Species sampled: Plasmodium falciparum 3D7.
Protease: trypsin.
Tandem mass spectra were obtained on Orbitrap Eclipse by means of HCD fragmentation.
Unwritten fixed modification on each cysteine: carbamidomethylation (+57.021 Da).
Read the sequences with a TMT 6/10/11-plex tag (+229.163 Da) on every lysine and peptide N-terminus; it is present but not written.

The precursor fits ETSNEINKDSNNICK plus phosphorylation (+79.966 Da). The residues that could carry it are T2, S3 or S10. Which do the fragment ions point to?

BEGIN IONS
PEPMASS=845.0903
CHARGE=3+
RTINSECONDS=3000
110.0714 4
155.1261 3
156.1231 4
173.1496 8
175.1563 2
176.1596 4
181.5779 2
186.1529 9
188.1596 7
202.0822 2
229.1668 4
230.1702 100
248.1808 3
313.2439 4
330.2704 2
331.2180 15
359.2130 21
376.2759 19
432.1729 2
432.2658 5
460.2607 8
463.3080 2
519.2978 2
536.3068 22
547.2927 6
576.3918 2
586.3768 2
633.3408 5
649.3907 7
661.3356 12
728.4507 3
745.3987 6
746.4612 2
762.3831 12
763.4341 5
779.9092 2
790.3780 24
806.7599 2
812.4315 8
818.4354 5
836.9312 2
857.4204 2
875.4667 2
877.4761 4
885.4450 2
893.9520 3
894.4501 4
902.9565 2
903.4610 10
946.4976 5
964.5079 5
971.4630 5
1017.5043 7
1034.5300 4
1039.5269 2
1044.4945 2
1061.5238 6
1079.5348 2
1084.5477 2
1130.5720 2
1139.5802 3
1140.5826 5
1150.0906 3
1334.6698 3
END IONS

Compatible with b4 at 661.3356, b5 at 790.3780 and b6 at 903.4610: S10. Not compatible: S3. With the modification on S10 there is a fit to b4 at 661.3356, b5 at 790.3780 and b6 at 903.4610; with it on T2 there is not. With the modification at S10, the peptide reads ETSNEINKDS[Phospho]NNICK.

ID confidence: 99%
Peak assignments: 376.2759 y1 | 536.3068 y2 | 649.3907 y3 | 763.4341 y4 | 877.4761 y5 | 359.2130 b1 | 460.2607 b2 | 547.2927 b3 | 661.3356 b4 | 790.3780 b5 | 903.4610 b6 | 1017.5043 b7 | 745.3987 b9^2 | 946.4976 y6-98 | 1061.5238 y7-98 | 885.4450 b6-18 | 779.9092 b10-98^2 | 836.9312 b11-98^2 | 893.9520 b12-98^2 | 331.2180 a1 | 432.2658 a2 | 519.2978 a3 | 633.3408 a4 | 762.3831 a5 | 875.4667 a6 | 812.4315 precursor-98^3 | 202.0822 internal-SN | 432.1729 internal-TSNE | 230.1702 tag ion | 894.4501 b12-98^2 13C